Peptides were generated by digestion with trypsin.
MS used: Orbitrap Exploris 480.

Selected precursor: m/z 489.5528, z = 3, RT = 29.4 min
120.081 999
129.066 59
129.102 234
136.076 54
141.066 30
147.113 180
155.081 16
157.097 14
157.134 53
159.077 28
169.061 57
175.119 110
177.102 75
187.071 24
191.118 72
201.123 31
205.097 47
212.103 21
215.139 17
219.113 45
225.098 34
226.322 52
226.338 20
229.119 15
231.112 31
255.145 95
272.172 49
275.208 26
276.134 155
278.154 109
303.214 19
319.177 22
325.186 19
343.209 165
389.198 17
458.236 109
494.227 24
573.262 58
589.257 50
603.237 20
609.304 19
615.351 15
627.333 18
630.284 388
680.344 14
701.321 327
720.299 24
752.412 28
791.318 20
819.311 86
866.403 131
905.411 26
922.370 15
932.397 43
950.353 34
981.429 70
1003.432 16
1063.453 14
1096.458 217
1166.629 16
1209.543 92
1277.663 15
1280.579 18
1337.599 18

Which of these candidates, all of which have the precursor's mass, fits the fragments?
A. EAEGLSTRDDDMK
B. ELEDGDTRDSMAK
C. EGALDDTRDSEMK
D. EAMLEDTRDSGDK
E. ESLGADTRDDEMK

Answer: C, EGALDDTRDSEMK.

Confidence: high
Assigned peaks: [(129.102, "y1-H2O"), (147.113, "y1"), (159.077, "a2"), (169.061, "b2-H2O"), (187.071, "b2"), (278.154, "y2"), (494.227, "y4"), (866.403, "y7"), (981.429, "y8"), (1096.458, "y9"), (1209.543, "y10"), (1280.579, "y11"), (1337.599, "y12")]